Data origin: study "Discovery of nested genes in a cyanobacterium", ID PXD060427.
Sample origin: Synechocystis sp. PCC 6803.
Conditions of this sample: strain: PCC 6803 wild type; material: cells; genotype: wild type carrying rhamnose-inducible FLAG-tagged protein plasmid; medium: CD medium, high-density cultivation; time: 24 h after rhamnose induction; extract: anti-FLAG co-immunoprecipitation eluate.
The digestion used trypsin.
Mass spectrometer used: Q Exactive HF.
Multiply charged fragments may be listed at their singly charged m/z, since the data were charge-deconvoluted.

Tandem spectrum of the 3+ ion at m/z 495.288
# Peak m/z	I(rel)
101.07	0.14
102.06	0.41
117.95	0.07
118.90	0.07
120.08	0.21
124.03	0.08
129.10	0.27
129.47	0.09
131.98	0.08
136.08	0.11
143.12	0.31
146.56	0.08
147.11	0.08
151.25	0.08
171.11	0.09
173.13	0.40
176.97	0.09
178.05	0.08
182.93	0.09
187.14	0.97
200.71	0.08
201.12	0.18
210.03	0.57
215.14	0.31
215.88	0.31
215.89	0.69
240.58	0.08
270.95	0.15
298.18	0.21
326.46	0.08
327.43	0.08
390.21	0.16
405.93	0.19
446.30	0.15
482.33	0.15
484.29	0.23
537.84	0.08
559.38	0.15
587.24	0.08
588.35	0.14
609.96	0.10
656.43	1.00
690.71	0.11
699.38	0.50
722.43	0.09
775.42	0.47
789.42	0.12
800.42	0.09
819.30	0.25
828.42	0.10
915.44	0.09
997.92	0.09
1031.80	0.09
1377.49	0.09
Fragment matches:
y1 +K: 147.11
y4 +SIV: 446.30
y5 +L: 559.38
y6 +P: 656.43
b4: 484.29
b6 +SQ: 699.38
b7 +E: 828.42
y1-18: 129.10
y4-17(2+): 215.14
a7: 800.42
int. PLS: 298.18
immonium Q: 101.07
immonium E: 102.06
Best candidate: IRVDSQEPLSIVK
Conf.: confident, 99%
PTMs: none
Monoisotopic mass: 1482.8406 Da
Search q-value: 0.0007
Protein: Magnesium-chelatase subunit ChlI (chlI, P51634)
Location: 91-103
Taxon: Synechocystis sp.
Measured neutral mass: 1482.842 Da